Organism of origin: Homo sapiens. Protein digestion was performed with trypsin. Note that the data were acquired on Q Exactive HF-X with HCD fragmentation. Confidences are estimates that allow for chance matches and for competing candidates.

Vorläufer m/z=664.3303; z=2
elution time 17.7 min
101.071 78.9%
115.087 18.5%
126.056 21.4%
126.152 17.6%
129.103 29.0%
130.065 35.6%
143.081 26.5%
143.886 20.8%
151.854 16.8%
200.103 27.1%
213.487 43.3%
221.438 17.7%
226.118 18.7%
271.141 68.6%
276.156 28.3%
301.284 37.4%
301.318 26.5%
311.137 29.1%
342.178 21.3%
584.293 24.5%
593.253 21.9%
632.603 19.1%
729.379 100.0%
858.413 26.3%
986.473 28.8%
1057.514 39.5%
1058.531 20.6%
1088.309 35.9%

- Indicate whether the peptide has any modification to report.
  No, none to report.

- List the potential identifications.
  AAQAQEPQIDEK
Confidence in the match: 99%

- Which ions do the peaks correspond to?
    276.16 y2
  729.38 y6
  858.41 y7
  986.47 y8
  1057.51 y9
  143.08 b2
  271.14 b3
  342.18 b4
  129.10 y1-18
  584.29 y10-18^2
  115.09 a2
  200.10 int. AQ
  226.12 int. PQ
  101.07 imm. Q

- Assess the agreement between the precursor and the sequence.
  The theoretical value, m/z 664.3281, yields a relative error of +3.4 ppm.